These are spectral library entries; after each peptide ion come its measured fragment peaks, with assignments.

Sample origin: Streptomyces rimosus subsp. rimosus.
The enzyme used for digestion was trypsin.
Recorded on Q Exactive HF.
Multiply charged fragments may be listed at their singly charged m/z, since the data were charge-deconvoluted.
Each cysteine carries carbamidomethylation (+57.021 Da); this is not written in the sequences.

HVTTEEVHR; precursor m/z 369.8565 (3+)
- 84.045 [34] "imm(E-H2O)"
- 84.082 [2]
- 86.097 [3]
- 102.056 [83] "imm(E)"
- 110.072 [100] "imm(H)"
- 112.088 [6] "imm(R-NH3)"
- 116.071 [3]
- 128.108 [3]
- 130.050 [6]
- 130.087 [4]
- 138.066 [5]
- 156.077 [4]
- 156.593 [21] "y2++"
- 157.110 [4] "y1-H2O"
- 158.093 [4] "y1-NH3"
- 164.119 [6]
- 166.062 [3]
- 173.129 [15] "VT-CO internal"
- 175.107 [3] "TT-CO internal"
- 175.120 [49] "y1"
- 183.114 [4] "VT-H2O internal"
- 185.092 [3] "TT-H2O internal"
- 191.093 [3]
- 192.114 [2]
- 201.124 [6] "VT internal"
- 202.109 [4]
- 203.104 [4] "TT internal"
- 206.127 [13] "y3++"
- 209.140 [47] "a2"
- 223.155 [4]
- 237.135 [58] "b2"
- 251.148 [10]
- 272.172 [9]
- 276.145 [13]
- 294.170 [5] "y2-H2O"
- 295.151 [8] "y2-NH3"
- 302.164 [3]
- 312.179 [62] "y2"
- 317.161 [3]
- 320.174 [4] "b3-H2O"
- 338.184 [11] "b3"
- 351.217 [2]
- 366.182 [2]
- 377.196 [3]
- 395.207 [2]
- 403.211 [9]
- 411.247 [39] "y3"
- 421.222 [18] "b4-H2O"
- 439.232 [10] "b4"
- 441.227 [3]
- 505.250 [3]
- 522.280 [21] "y4-H2O"
- 524.255 [2]
- 540.290 [44] "y4"
- 550.266 [9] "b5-H2O"
- 568.276 [14] "b5"
- 633.318 [3]
- 651.325 [13] "y5-H2O"
- 669.333 [21] "y5"
- 679.312 [2] "b6-H2O"
- 697.319 [8] "b6"
- 737.458 [9]
- 770.381 [9] "y6"
- 871.423 [3] "y7"
Assignment confidence: 99%

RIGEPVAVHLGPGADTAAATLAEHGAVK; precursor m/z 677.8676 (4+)
- 199.072 [8]
- 263.070 [16]
- 276.156 [7]
- 292.130 [12]
- 318.149 [10]
- 324.167 [13]
- 334.107 [9]
- 341.146 [8] "PGAD internal"
- 363.167 [7]
- 374.241 [12] "y4"
- 437.254 [12]
- 446.262 [13]
- 456.259 [12] "b4"
- 511.302 [21] "y5"
- 519.253 [10]
- 565.318 [50]
- 575.306 [18]
- 640.345 [19] "y6"
- 650.405 [8]
- 652.378 [7] "b6"
- 660.388 [8]
- 688.391 [22]
- 705.354 [18]
- 711.381 [69] "y7"
- 723.418 [21] "b7"
- 794.493 [18] "a8"
- 799.431 [7]
- 822.482 [65] "b8"
- 824.468 [49] "y8"
- 851.453 [45] "y27+++"
- 868.419 [9]
- 878.439 [24]
- 922.491 [26]
- 925.513 [55] "y9"
- 959.545 [59] "b9"
- 965.470 [35]
- 970.387 [14]
- 991.525 [20]
- 996.550 [41] "y10"
- 1037.517 [47]
- 1062.526 [26]
- 1062.545 [19]
- 1067.591 [23] "y11"
- 1072.631 [34] "b10"
- 1120.555 [17]
- 1129.652 [13] "b11"
- 1184.553 [33]
- 1283.728 [26] "b13"
- 1326.771 [7] "a14"
- 1354.769 [81] "b14"
- 1469.789 [92] "b15"
- 1497.783 [10]
- 1526.821 [19]
- 1552.828 [100] "b16-H2O"
- 1570.839 [73] "b16"
- 1579.819 [10] "y17"
- 1613.886 [9] "a17"
- 1623.868 [46] "b17-H2O"
- 1636.830 [14] "y18"
- 1641.875 [64] "b17"
- 1712.910 [63] "b18"
- 1783.947 [26] "b19"
- 1866.986 [26] "b20-H2O"
- 1885.010 [8] "b20"
Assignment confidence: 99%

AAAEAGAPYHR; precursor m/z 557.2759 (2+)
- 84.082 [10]
- 86.097 [7]
- 102.055 [5] "imm(E)"
- 106.045 [2]
- 110.072 [12] "imm(H)"
- 112.087 [4] "imm(R-NH3)"
- 115.087 [15] "a2"
- 129.103 [11]
- 130.086 [4]
- 141.102 [4] "AP-CO internal"
- 143.082 [33] "b2"
- 147.113 [10]
- 155.082 [3]
- 157.109 [5] "y1-H2O"
- 158.093 [4] "y1-NH3"
- 169.097 [11] "AP internal"
- 173.092 [10] "AE-CO internal"
- 175.120 [39] "y1"
- 185.165 [2]
- 191.092 [5]
- 199.108 [3]
- 200.104 [2] "AGA internal"
- 201.087 [19] "AE internal"
- 213.160 [7]
- 214.119 [18] "b3"
- 226.119 [2] "GAP internal"
- 226.156 [6]
- 235.121 [2]
- 244.166 [47]
- 272.124 [9] "AAE internal"
- 301.189 [3]
- 307.144 [2]
- 312.181 [2] "y2"
- 315.168 [2] "a4"
- 343.163 [8] "b4"
- 345.214 [17]
- 369.176 [2]
- 382.172 [2]
- 426.200 [3]
- 486.237 [4] "y9++"
- 513.318 [8]
- 526.781 [3]
- 527.295 [5]
- 539.360 [6]
- 540.288 [3]
- 548.305 [5]
- 553.285 [5]
- 555.271 [3] "y4-NH3"
- 572.296 [44] "y4"
- 630.393 [3]
- 643.330 [5] "y5"
- 700.354 [42] "y6"
- 711.374 [2]
- 755.406 [5]
- 771.392 [48] "y7"
- 799.399 [5]
- 882.427 [3] "y8-H2O"
- 900.433 [14] "y8"
- 939.495 [3]
- 957.495 [7]
- 971.470 [11] "y9"
- 1069.573 [11]
- 1096.578 [22]
- 1113.603 [100]
Assignment confidence: 99%

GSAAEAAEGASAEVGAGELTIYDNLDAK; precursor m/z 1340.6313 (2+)
- 191.087 [9]
- 201.086 [6] "AE internal"
- 218.151 [10] "y2"
- 226.155 [7]
- 244.166 [53]
- 272.125 [11] "AAE internal"
- 287.135 [9] "b4"
- 333.178 [10] "y3"
- 343.161 [6] "DNL internal"
- 380.156 [5]
- 398.169 [19] "b5-H2O"
- 416.176 [11] "b5"
- 442.195 [8]
- 458.214 [8]
- 469.207 [16] "b6-H2O"
- 487.214 [6] "b6"
- 513.234 [7]
- 538.263 [12]
- 540.244 [8] "b7-H2O"
- 558.254 [13] "b7"
- 560.307 [24] "y5"
- 598.249 [6]
- 616.255 [8]
- 644.310 [6]
- 669.288 [13] "b8-H2O"
- 675.335 [23] "y6"
- 687.299 [11] "b8"
- 726.309 [7] "b9-H2O"
- 744.314 [9] "b9"
- 797.342 [11] "b10-H2O"
- 815.355 [15] "b10"
- 838.396 [59] "y7"
- 951.480 [23] "y8"
- 1009.520 [7]
- 1025.495 [15]
- 1052.531 [34] "y9"
- 1074.489 [15]
- 1147.567 [6]
- 1165.615 [20] "y10"
- 1237.576 [10]
- 1246.574 [8]
- 1298.627 [7]
- 1351.677 [32] "y12"
- 1379.680 [7]
- 1422.718 [17] "y13"
- 1443.669 [8]
- 1462.727 [5] "y14-NH3"
- 1479.735 [77] "y14"
- 1578.803 [20] "y15"
- 1655.743 [7]
- 1675.741 [10]
- 1689.837 [9] "y16-H2O"
- 1707.862 [14] "y16"
- 1778.875 [25] "y17"
- 1865.916 [35] "y18"
- 1867.898 [5]
- 1936.946 [11] "y19"
- 1993.990 [17] "y20"
- 1995.932 [7]
- 2123.007 [16] "y21"
- 2194.026 [7] "y22"
- 2438.039 [70]
- 2664.231 [11]
- 2681.305 [100]
Assignment confidence: 99%

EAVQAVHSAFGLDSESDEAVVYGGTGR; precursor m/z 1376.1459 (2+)
- 191.087 [1]
- 299.172 [2] "AVQ internal"
- 300.155 [2] "b3"
- 390.210 [2] "y4"
- 410.204 [2] "b4-H2O"
- 428.215 [2] "b4"
- 447.232 [7] "y5"
- 481.240 [2] "b5-H2O"
- 482.223 [2] "b5-NH3"
- 499.252 [9] "b5"
- 512.247 [3]
- 598.321 [5] "b6"
- 610.295 [10] "y6"
- 707.386 [3] "a7"
- 709.365 [8] "y7"
- 717.367 [2] "b7-H2O"
- 735.378 [10] "b7"
- 752.373 [2]
- 804.403 [3] "b8-H2O"
- 808.432 [3] "y8"
- 822.411 [7] "b8"
- 865.456 [3] "a9"
- 875.436 [5] "b9-H2O"
- 879.469 [5] "y9"
- 893.448 [5] "b9"
- 1008.512 [10] "y10"
- 1022.508 [1] "b10-H2O"
- 1040.519 [6] "b10"
- 1097.538 [2] "b11"
- 1123.548 [1] "y11"
- 1127.039 [2]
- 1210.588 [8]
- 1218.057 [1] "y24-NH3++"
- 1307.646 [1] "b13-H2O"
- 1325.652 [6] "b13"
- 1339.607 [1] "y13"
- 1358.152 [2]
- 1368.618 [1]
- 1426.644 [19] "y14"
- 1541.682 [9] "y15"
- 1654.760 [2] "y16"
- 1711.779 [18] "y17"
- 1743.788 [4] "b17"
- 1858.848 [16] "y18"
- 1872.822 [2] "b18"
- 1929.884 [13] "y19"
- 1931.843 [2]
- 2016.930 [13] "y20"
- 2018.874 [4]
- 2042.931 [4] "b20"
- 2135.967 [3] "y21-H2O"
- 2142.004 [4] "b21"
- 2153.981 [35] "y21"
- 2155.956 [3]
- 2253.036 [5] "y22"
- 2305.052 [3] "b22"
- 2324.090 [6] "y23"
- 2435.133 [2] "y24-NH3"
- 2452.132 [2] "y24"
- 2551.205 [3] "y25"
- 2623.312 [2]
- 2715.271 [5]
- 2733.282 [32]
- 2751.299 [100] "p"
Assignment confidence: 99%